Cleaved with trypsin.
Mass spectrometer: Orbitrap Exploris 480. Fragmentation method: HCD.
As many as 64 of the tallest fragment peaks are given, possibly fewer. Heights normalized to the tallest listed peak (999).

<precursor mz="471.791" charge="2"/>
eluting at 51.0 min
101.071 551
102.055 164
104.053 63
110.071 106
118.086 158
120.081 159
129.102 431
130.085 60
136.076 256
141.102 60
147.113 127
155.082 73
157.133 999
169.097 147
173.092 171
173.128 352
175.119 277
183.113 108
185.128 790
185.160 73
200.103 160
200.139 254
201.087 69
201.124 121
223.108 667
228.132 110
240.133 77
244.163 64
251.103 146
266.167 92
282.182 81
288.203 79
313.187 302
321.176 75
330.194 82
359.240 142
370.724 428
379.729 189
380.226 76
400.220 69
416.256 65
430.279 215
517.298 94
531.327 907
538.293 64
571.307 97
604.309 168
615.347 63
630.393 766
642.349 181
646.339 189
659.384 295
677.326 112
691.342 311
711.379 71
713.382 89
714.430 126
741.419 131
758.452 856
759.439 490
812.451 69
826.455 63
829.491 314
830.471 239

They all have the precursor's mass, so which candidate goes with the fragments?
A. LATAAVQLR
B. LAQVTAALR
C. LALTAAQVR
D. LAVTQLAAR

Candidate B.

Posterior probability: 0.99
Peak identities: 101.071 Q immonium | 155.082 internal TA-H2O | 157.133 a2 | 173.092 internal TA | 173.128 internal VT-CO | 175.119 y1 | 183.113 internal VT-H2O | 185.128 b2 | 200.103 internal AQ | 200.139 internal QV-CO | 201.124 internal VT | 228.132 internal QV | 266.167 y5++ | 288.203 y2 | 313.187 b3 | 359.240 y3 | 370.724 y7-H2O++ | 379.729 y7++ | 400.220 internal AQVT | 430.279 y4 | 531.327 y5 | 630.393 y6 | 741.419 y7-NH3 | 758.452 y7 | 829.491 y8